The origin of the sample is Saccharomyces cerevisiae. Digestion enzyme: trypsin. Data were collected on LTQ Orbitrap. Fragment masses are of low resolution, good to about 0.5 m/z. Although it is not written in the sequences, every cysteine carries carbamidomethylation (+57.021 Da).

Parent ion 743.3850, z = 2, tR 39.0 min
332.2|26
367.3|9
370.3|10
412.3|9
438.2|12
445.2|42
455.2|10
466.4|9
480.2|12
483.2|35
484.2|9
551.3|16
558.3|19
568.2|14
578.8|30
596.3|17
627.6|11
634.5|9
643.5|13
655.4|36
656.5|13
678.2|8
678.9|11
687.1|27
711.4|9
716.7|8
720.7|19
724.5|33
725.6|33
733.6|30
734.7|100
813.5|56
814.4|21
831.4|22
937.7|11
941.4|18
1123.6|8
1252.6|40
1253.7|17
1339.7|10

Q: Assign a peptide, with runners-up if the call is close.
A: ISEGSAKPTFSFSK
Confidence: firm, 99%
Other possibilities: none

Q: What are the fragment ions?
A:
* 813.5 = y7+
* 941.4 = y8+
* 578.8 = y11++
* 643.5 = y12++
* 687.1 = y13++
* 1252.6 = b12+
* 1339.7 = b13+
* 634.5 = y12-H2O++
* 655.4 = b7-H2O+
* 734.7 = precursor-H2O++
* 656.5 = b7-H2O+ isotope
* 814.4 = y7+ isotope
* 1253.7 = b12+ isotope

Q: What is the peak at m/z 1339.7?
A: The peak at m/z 1339.7 belongs to b13+, i.e. the first 13 residues (ISEGSAKPTFSFS), charge 1+.

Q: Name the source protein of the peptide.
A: Nucleoporin NUP1 (NUP1, P20676), residues 582 to 595.